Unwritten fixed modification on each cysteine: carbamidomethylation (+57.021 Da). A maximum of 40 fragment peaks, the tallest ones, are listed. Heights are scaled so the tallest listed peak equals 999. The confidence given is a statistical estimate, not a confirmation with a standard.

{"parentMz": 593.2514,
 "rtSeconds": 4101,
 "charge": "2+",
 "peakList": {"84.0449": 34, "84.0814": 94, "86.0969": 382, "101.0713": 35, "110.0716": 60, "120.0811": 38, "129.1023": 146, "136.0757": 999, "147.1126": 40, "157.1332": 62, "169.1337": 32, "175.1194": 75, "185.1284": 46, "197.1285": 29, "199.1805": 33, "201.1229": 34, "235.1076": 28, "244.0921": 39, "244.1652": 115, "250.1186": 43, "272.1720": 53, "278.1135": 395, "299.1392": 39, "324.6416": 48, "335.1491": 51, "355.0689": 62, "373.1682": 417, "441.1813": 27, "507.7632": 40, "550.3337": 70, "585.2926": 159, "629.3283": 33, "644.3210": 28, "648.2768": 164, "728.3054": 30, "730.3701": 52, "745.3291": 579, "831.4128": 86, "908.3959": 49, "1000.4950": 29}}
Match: (+43.01)-AYYPPSECR (80%)
Precursor neutral mass: 1184.488 Da
Peak assignments:
175.1194 y1
335.1491 y2
648.2768 y5
324.6416 y5++
745.3291 y6
373.1682 y6++
908.3959 y7
278.1135 b2
441.1813 b3
728.3054 y6-NH3
250.1186 a2
84.0449 imm(E-H2O)
136.0757 imm(Y)

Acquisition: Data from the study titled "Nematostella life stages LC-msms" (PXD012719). Sample from Nematostella vectensis. Enzyme used for proteolysis: trypsin. Acquisition: HCD on Q Exactive.